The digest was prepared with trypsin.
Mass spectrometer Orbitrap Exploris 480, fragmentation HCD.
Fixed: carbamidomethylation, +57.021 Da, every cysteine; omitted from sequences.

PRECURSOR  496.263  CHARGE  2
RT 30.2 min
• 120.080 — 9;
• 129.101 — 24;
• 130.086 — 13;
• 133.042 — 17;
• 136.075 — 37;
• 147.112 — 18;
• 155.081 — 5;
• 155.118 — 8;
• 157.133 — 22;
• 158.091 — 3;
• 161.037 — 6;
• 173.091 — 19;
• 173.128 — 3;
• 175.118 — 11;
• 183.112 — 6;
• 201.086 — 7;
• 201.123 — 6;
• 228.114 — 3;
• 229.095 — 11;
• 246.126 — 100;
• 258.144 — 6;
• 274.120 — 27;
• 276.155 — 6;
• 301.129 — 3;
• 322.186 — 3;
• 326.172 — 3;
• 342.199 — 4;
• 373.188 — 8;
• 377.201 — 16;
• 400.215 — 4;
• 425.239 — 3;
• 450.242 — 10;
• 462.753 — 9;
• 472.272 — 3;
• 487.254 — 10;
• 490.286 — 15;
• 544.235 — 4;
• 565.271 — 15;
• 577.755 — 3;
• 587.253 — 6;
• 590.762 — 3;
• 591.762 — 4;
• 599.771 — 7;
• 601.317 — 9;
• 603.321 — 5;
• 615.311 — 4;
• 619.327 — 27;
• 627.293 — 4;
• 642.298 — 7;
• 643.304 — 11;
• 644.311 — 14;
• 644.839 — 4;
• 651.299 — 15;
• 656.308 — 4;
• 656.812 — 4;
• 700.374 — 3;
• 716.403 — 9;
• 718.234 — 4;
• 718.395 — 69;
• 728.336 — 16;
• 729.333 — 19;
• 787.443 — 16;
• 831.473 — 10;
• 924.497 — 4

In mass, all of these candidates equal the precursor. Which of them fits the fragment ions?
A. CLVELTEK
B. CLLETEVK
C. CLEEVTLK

CLVELTEK, labeled A. The matched b and y ions number 10 for A, 4 for B and 4 for C.

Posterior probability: 90%
Peak annotations:
129.10  y1-H2O
130.09  y1-NH3
133.04  a1
147.11  y1
246.13  a2
258.14  y2-H2O
274.12  b2
276.16  y2
342.20  int. LVE
373.19  b3
377.20  y3
472.27  y4-H2O
487.25  prec-H2O++
490.29  y4
601.32  y5-H2O
615.31  b5
619.33  y5
718.40  y6
831.47  y7